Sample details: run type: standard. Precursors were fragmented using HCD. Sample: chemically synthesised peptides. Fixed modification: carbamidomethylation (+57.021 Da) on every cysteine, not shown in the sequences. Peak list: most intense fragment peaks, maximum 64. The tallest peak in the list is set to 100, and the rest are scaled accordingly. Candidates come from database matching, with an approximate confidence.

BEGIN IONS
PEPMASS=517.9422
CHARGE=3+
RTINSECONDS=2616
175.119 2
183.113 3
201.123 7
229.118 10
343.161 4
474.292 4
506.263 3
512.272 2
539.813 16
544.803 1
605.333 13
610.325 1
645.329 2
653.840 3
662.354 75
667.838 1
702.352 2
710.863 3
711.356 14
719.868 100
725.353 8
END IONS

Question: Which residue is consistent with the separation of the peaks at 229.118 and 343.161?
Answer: Taking the difference yields 114.043, in agreement with asparagine (N), residue mass 114.043.

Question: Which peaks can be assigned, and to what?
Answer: y1 +R at 175.119, y7++ at 474.292, y8++ +M at 539.813, y9++ +M at 605.333, y10++ +N at 662.354, y11++ +D at 719.868, b2 +ID at 229.118, b3 +N at 343.161, y10-NH3++ at 653.840, y11-H2O++ at 710.863, y11-NH3++ at 711.356, a2 at 201.123, precursor-NH3+++ at 512.272

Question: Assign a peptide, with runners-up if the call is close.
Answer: IDNMMNIIYLRR
Chance of being right: 0.99

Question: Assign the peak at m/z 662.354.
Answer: m/z 662.354 is assigned as y10++, that is, the last 10 residues (NMMNIIYLRR), charge 2+.